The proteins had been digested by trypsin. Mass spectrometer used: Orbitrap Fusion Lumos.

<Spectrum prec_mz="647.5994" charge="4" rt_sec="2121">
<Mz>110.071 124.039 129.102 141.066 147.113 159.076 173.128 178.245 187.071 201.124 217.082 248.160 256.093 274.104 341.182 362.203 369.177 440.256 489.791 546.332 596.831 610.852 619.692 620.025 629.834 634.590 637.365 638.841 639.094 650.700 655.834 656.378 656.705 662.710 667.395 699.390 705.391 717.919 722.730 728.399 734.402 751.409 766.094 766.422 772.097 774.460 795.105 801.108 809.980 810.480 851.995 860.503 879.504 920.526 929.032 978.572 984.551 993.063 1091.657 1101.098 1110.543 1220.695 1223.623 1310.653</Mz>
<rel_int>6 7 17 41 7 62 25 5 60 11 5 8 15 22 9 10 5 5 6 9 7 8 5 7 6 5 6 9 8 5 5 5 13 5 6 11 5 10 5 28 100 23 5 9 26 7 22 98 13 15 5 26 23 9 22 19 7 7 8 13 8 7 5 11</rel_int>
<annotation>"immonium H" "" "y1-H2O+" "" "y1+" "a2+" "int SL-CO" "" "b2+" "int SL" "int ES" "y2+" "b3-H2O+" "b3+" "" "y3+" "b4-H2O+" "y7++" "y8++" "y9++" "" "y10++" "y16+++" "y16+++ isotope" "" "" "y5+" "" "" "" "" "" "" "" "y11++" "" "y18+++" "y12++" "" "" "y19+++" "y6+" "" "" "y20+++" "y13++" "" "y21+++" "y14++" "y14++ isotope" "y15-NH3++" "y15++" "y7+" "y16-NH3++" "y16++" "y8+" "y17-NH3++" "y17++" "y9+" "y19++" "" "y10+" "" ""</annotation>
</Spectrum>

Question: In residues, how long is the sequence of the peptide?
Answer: Length: 23 residues.

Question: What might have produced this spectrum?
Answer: GESLSEQHTALTLEIVKNFKNTK (very strong)

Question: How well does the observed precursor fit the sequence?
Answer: The error is +1.2 ppm relative to the theoretical m/z of 647.5986.

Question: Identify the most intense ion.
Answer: The peak at m/z 734.402 comes from y19+++, that is, the last 19 residues (SEQHTALTLEIVKNFKNTK), charge 3+.

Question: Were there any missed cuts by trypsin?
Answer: Number missed: 2, directly after K17 and K20.